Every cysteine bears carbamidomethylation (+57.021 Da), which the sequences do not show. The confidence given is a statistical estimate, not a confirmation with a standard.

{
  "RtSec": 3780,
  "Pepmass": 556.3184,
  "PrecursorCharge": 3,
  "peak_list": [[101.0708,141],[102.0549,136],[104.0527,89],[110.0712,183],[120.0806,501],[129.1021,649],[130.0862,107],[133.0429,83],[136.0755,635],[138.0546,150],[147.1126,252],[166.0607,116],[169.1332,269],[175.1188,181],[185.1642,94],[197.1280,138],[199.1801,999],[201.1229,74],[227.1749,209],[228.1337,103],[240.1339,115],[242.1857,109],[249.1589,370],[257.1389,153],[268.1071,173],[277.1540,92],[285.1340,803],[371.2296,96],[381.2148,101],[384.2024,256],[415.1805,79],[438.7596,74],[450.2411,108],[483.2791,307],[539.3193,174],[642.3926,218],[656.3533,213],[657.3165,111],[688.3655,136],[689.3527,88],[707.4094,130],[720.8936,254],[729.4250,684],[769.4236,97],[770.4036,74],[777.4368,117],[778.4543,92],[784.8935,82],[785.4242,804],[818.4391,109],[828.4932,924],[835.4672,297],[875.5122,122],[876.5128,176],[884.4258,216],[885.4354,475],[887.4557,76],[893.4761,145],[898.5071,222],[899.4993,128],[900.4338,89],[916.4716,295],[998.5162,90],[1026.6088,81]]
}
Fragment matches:
mz,ion
101.07,immonium Q
102.05,immonium E
175.12,y1
199.18,a2
227.17,b2
371.23,internal-IEK
381.21,b4-H2O
415.18,internal-GDIE
688.37,y6
720.89,y13 2+
777.44,y14 2+
785.42,y7
898.51,y8
1026.61,y9
Match: IIGDIEKLPANVQTR
Confidence: 0.99
Mods: none | Calculated mass: 1665.9414 Da | Precursor error: -4.8 ppm | Explained intensity: 24% | Cleavages seen: 7 of 14 | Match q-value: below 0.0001 | Measured neutral mass: 1665.933 Da | Order taken from the database: G3-E6, A10-T14

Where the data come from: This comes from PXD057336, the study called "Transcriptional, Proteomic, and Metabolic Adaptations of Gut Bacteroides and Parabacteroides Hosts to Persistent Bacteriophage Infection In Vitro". Protein cleavage by trypsin. Acquired on Orbitrap Exploris 480 with HCD.